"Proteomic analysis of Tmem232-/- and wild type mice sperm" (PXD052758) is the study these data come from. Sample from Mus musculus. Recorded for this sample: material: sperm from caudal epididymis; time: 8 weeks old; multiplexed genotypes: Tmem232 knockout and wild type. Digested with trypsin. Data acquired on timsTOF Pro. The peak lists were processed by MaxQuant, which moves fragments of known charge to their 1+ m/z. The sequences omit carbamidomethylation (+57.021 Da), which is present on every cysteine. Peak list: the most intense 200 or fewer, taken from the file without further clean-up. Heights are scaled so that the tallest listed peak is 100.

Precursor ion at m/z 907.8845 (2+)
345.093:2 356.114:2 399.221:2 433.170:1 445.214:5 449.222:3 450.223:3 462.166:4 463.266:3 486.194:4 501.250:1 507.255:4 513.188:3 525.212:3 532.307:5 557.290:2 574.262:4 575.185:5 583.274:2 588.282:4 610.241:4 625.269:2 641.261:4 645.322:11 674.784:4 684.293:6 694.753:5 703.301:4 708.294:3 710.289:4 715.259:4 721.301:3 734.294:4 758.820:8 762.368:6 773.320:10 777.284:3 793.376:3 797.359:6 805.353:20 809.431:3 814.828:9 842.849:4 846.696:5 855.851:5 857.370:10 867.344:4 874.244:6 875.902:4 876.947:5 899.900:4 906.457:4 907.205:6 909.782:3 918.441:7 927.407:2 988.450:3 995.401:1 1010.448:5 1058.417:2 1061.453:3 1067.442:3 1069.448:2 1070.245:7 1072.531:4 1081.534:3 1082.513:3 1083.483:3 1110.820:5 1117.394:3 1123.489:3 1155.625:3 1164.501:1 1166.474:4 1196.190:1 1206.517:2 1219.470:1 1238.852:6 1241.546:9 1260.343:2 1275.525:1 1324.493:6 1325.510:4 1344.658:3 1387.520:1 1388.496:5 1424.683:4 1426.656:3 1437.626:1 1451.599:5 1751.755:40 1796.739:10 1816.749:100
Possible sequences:
1. DALKCCFFYCQM[+15.9949]R	90%
Chemical formula: C77H115N21O22S4
Calculated mass: 1813.7408 Da
Mass error: +7.5 ppm
Intensity explained: 6%
Organism: Mus musculus
Neutral mass: 1813.754 Da
Annotated peaks: [(450.223, "y3"), (610.241, "y4"), (773.320, "y5"), (1067.442, "y7"), (1387.520, "y9"), (588.282, "b5"), (1451.599, "y10-CH4SO")]